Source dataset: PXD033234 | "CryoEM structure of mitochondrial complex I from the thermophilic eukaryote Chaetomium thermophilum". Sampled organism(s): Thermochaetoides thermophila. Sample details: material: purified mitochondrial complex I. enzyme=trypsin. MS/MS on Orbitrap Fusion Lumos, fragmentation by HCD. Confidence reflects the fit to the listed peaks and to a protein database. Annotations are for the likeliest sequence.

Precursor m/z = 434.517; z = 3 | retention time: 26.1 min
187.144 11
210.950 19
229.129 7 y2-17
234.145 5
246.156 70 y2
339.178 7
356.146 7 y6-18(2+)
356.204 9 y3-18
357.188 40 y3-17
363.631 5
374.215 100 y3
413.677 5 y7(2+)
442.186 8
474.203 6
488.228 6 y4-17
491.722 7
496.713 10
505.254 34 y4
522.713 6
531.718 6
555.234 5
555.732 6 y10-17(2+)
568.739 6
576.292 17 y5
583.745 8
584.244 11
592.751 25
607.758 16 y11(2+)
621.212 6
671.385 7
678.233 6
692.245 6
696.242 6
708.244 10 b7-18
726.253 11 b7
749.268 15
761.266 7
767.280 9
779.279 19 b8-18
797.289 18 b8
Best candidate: SSDVSPEAMQAR plus an aluminium ion in place of three protons (+23.958 Da), site not determined (0.90)
Protein match: G protein beta subunit-like protein (CTHT_0026600, G0S6L1); Residues: 6-17; Taxon: Chaetomium thermophilum